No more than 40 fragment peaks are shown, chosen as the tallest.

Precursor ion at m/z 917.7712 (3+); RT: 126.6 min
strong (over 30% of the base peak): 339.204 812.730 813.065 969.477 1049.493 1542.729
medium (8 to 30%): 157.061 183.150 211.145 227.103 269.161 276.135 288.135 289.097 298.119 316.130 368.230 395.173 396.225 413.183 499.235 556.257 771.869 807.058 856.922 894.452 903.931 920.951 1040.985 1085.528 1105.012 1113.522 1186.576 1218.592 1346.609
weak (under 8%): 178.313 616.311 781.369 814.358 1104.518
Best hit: EWPIQC[Carbamidomethyl]PGAGLPVC[Carbamidomethyl]TPEKDFAEHL, 99%
Monoisotopic mass: 2750.2833 Da | Explained intensity: 89% | Bond coverage: 13 of 23 | Species: Homo sapiens | Stretches of unproven order: E1-W2, G8-A9, G10-L11, P12-V13, P16-D19, F20-E22, H23-L24
Annotation:
969.477 y18^2
813.065 y22^3+i
812.730 y22^3
1542.729 y13
339.204 PIQ internal
1049.493 y19^2
771.869 y13^2
1085.528 y9
183.150 PI-28 internal
1218.592 y22^2
1105.012 y20-17^2
499.235 PIQC[Carbamidomethyl] internal
269.161 y2
288.135 a2
316.130 b2
396.225 PGAGL internal
395.173 b3-18
211.145 PI internal
298.119 b2-18
1346.609 y11
856.922 y15^2
1113.522 y20^2
289.097 QC[Carbamidomethyl] internal
920.951 y17^2
227.103 PE internal
1040.985 y19-17^2
1186.576 y10
413.183 b3
616.311 y5
814.358 b6
1104.518 y20-18^2

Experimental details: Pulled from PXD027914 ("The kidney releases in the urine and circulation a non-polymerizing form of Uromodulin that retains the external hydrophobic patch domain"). Sample organism: Homo sapiens. Immunoprecipitation with anti-THP+EHP antibody; urea denaturation, TCEP reduction, chloroacetamide alkylation, PNGase F deglycosylation, trypsin/LysC or chymotrypsin digestion, C18 cleanup; Orbitrap Fusion Lumos (CID or EThcD) or Exploris 480 with FAIMS. Sample details: method: Orbitrap Fusion Lumos, chymotrypsin digest, EThcD. Proteins were subjected to digestion with chymotrypsin. Fragmentation: HCD.